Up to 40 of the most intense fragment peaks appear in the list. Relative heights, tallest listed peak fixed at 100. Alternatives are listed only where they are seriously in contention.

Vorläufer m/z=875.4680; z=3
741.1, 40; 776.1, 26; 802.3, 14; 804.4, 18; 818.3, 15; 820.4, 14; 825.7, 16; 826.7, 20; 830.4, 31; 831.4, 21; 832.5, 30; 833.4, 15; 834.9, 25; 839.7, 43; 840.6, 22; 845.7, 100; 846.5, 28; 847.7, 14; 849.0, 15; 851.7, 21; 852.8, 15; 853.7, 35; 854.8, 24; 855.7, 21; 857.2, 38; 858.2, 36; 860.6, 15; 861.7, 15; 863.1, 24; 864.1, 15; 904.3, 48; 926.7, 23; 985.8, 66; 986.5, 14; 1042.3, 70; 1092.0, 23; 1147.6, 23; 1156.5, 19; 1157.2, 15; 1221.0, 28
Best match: ALEEVIYFASYVVVDPGPTGLEKK
Posterior probability: 0.90
Modifications: none
Calculated mass: 2623.3785 Da
Share of listed intensity explained: 25%
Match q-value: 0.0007
Precursor neutral mass: 2623.382 Da
Order not shown by the fragments: A1-E3, E4-V5, A9-D15, P16-K24
Assigned peaks: 1042.3 (y(19)(2+)), 985.8 (y(18)(2+)), 904.3 (y(17)(2+)), 830.4 (y(16)(2+)), 926.7 (y(9)), 1156.5 (y(21)(2+)), 818.3 (b(7))

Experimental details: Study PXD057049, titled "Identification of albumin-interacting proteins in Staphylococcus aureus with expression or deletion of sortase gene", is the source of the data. The sample comes from Staphylococcus aureus. Sample conditions: genotype: wild type; treatment: albumin bait; extract: albumin pull-down. Digestion was done with trypsin. The peptide ions were fragmented by CID; the mass spectrometer was LTQ Orbitrap Elite. Fragments were measured at unit resolution, so match them within 0.5 m/z.